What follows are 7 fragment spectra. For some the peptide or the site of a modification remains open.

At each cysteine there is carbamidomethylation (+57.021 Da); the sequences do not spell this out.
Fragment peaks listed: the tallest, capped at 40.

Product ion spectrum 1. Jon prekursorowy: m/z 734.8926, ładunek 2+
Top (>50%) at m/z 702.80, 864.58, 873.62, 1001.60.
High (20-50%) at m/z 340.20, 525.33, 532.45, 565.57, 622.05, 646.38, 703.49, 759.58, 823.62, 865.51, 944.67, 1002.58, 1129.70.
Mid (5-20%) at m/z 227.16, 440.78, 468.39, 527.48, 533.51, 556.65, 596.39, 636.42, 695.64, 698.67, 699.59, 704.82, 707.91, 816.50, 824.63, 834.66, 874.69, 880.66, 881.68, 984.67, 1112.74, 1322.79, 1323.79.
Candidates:
* (+26.02)-EALQGANLNGSQIK [high, 90%]
Calculated monoisotopic mass: 1467.7682 Da; Precursor error: +1.7 ppm; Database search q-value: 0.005; Precursor neutral mass: 1467.771 Da; Order not fixed by the main ion series: E1-A2, G10-I13
Peak assignments: 1001.60 (y10); 873.62 (y8); 823.62 (b8); 646.38 (y6); 1129.70 (y11); 532.45 (y5); 944.67 (y9); 1002.58 (y10 13C); 565.57 (y11^2); 622.05 (y12^2); 525.33 (b5); 759.58 (y7); 340.20 (b3); 984.67 (y10-17); 468.39 (b4); 1322.79 (b13); 596.39 (b6); 556.65 (y11-18^2); 1112.74 (y11-17); 227.16 (b2); 1323.79 (b13 13C); 533.51 (y5 13C); 874.69 (y8 13C); 824.63 (b8 13C)

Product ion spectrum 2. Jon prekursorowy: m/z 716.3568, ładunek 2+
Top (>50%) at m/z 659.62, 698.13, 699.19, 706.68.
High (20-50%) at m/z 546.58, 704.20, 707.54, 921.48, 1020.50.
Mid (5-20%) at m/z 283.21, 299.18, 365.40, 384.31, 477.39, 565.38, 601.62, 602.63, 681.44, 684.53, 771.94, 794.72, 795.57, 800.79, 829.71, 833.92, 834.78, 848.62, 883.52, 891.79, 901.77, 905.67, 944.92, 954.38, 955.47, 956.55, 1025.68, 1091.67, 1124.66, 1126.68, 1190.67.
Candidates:
* IPEHCLGFGLCK with an M+1 precursor [high, 90%]
Calculated monoisotopic mass: 1429.6846 Da; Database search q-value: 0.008; Precursor neutral mass: 1430.699 Da (M+1 peak); Order not fixed by the main ion series: P2-E3, H4-C5, G7-L10, C11-K12
Peak assignments: 706.68 (p-18^2); 659.62 (y11^2); 546.58 (y9^2); 681.44 (y6); 954.38 (y8 or b8); 794.72 (y7); 1091.67 (y9); 1124.66 (b10); 795.57 (y7 13C)

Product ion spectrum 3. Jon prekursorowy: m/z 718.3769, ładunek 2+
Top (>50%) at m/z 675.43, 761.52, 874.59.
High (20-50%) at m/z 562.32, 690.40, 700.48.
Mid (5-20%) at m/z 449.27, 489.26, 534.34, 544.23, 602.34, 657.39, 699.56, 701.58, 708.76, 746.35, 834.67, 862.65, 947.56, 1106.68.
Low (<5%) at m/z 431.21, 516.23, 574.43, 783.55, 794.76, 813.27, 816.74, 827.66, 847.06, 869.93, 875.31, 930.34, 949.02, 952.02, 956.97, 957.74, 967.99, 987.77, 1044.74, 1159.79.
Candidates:
* (+42.01)-FSDGLIAPDFLAK [high, 90%]
Calculated monoisotopic mass: 1434.7395 Da; Precursor error: -0.2 ppm; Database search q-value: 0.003; Precursor neutral mass: 1434.739 Da; Order not fixed by the main ion series: F1-S2, P8-K13
Peak assignments: 761.52 (y7); 874.59 (y8); 675.43 (b6); 562.32 (b5); 690.40 (y6); 746.35 (b7); 449.27 (b4); 544.23 (b5-18); 534.34 (a5); 657.39 (b6-18); 1044.74 (y10); 431.21 (b4-18); 1159.79 (y11); 987.77 (y9)

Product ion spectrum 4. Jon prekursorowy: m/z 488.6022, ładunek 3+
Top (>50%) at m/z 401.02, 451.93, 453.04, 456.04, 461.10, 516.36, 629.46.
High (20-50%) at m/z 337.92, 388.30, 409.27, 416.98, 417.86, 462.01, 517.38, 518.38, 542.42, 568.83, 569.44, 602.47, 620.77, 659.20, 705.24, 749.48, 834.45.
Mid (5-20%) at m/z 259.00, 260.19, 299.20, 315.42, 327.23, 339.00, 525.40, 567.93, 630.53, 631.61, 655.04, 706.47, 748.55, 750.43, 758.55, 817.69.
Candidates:
* KAEVNYEIQQLK with an M+1 precursor [very high, 99%]
Calculated monoisotopic mass: 1461.7827 Da; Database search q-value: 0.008; Precursor neutral mass: 1462.785 Da (M+1 peak); Order not fixed by the main ion series: K1-E3, V4-N5
Peak assignments: 629.46 (y5); 461.10 (y7^2); 516.36 (y4); 417.86 (b7^2); 659.20 (b11^2); 602.47 (b10^2); 542.42 (b5); 834.45 (b7); 388.30 (y3); 315.42 (y5^2); 630.53 (y5 13C); 567.93 (y9^2); 260.19 (y2); 525.40 (b5-17); 758.55 (y6)

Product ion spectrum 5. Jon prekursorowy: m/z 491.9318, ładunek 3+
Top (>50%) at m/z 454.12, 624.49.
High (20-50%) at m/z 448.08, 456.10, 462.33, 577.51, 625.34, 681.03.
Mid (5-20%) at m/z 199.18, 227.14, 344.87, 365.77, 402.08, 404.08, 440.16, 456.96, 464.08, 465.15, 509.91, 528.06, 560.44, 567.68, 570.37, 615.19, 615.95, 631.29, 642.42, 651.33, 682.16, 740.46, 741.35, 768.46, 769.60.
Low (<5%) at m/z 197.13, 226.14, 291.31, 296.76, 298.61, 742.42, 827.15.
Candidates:
* (+26.02)-LSGGDHIHAGTVVGK [moderate, 70%]
* something unlisted [very low, 30%]
Precursor neutral mass: 1472.774 Da
Peak assignments: 624.49 (y13^2); 456.10 (b5); 577.51 (b12-18^2); 402.08 (y4); 560.44 (y6); 509.91 (y10^2); 631.29 (y7); 567.68 (y11^2); 768.46 (y8); 199.18 (a2); 227.14 (b2)

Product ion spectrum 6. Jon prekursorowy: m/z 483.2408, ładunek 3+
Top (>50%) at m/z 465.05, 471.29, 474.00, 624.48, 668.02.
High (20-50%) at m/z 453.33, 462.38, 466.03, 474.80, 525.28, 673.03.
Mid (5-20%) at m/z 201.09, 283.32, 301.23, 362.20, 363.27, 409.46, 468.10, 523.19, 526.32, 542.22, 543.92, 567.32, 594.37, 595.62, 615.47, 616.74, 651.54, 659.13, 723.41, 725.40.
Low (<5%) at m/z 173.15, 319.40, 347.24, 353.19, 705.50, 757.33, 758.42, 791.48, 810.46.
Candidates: no reliable match
Precursor neutral mass: 1446.701 Da

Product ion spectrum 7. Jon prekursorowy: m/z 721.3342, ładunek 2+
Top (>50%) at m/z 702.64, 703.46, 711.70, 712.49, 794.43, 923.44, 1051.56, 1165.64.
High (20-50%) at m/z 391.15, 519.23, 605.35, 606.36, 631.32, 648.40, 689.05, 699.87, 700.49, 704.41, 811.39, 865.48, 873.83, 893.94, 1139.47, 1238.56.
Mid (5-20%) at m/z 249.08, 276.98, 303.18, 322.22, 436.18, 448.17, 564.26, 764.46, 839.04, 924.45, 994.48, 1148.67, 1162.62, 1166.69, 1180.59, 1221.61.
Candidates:
* (+26.02)-SYNGAEYNDVVGK [moderate, 80%]
* something unlisted [very low, 20%]
Precursor neutral mass: 1440.654 Da
Peak assignments: 923.44 (y8); 712.49 (p-18^2); 794.43 (y7); 1165.64 (y11); 1051.56 (y10); 648.40 (b6); 1238.56 (b11); 631.32 (y6); 519.23 (b5); 391.15 (b3); 811.39 (b7); 1139.47 (b10); 448.17 (b4); 924.45 (y8 13C); 1166.69 (y11 13C); 994.48 (y9); 249.08 (a2); 1221.61 (b11-17); 303.18 (y3)

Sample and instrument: The sample was prepared from Arabidopsis thaliana. Digestion protease: trypsin. The mass spectrometer was LTQ Orbitrap Velos. Fragments were measured at unit resolution, so match them within 0.5 m/z.